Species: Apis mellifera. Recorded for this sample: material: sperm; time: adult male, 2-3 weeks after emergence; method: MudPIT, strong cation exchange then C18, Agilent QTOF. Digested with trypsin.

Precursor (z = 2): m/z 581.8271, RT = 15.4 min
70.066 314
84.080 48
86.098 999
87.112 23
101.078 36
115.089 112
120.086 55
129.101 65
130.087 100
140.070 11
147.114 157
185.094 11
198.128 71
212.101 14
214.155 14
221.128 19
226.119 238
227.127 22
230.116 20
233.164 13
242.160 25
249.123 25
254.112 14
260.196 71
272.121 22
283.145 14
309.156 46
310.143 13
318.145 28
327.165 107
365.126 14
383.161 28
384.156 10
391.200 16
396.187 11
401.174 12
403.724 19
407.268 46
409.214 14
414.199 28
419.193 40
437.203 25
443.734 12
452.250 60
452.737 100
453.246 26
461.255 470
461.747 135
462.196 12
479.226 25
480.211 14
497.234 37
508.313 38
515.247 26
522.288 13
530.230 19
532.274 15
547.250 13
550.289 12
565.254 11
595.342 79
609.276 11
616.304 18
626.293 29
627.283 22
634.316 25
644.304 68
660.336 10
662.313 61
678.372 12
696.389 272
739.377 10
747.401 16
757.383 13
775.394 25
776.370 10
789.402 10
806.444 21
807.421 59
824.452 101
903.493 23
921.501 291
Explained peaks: 147.114 = y1 +K, 260.196 = y2 +I, 407.268 = y3 +F, 508.313 = y4 +T, 595.342 = y5 +S, 696.389 = y6 +T, 824.452 = y7 +Q, 921.501 = y8 +P, 461.255 = y8^2+, 129.101 = y1-H2O, 130.087 = y1-NH3, 678.372 = y6-H2O, 806.444 = y7-H2O, 807.421 = y7-NH3, 403.724 = y7-H2O^2+, 452.250 = y8-H2O^2+, 452.737 = y8-NH3^2+, 550.289 = b6-H2O, 739.377 = b8-NH3, 214.155 = a3, 212.101 = int(QT-H2O), 221.128 = int(TF-CO), 226.119 = int(PQ), 230.116 = int(QT), 249.123 = int(TF), 309.156 = int(PQT-H2O), 327.165 = int(PQT), 414.199 = int(PQTS), 437.203 = int(TSTF), 515.247 = int(PQTST), 662.313 = int(PQTSTF), 70.066 = imm P, 84.080 = imm K-NH3, 86.098 = imm L/I, 453.246 = y8-NH3^2+ isotope
Best hit: AGIPQTSTFIK (prob. 0.99)
Modifications: none; Elemental formula: C53H87N13O16; Calculated monoisotopic mass: 1161.6394 Da; Bond coverage: 8 of 10; Protein's organism: Apis mellifera; Order taken from the database: A1-I3